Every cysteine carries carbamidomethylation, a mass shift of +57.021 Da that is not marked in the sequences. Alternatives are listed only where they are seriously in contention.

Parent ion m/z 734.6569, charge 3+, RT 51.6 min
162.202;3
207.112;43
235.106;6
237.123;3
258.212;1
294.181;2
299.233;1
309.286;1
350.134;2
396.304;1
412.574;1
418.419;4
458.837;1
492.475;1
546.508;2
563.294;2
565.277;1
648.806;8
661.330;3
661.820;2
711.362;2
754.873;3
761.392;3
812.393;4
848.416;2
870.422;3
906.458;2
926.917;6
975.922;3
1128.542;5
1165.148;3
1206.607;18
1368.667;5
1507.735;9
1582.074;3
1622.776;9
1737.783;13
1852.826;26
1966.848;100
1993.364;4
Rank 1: SFDDDDSVDGSRPSSAQAAFK (probable, 90%)
Molecular formula: C91H136N26O38
Bonds covered: 9 of 20
Identified fragments: y_2+ = 294.181; y_9+ = 906.458; y_12+ = 1206.607; y_13++ = 661.330; y_15+ = 1507.735; y_16+ = 1622.776; y_17+ = 1737.783; y_18+ = 1852.826; y_18++ = 926.917; b_2+ = 235.106; b_3+ = 350.134; y_19-NH3++ = 975.922; a_2+ = 207.112

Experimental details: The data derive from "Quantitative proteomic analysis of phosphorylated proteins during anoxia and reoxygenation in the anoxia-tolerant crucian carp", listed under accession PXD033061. The sample was taken from Carassius carassius. Sample conditions: material: brain; extract: phosphopeptides (TiO2 enrichment). Cleavage enzyme: trypsin. Instrument: Q Exactive.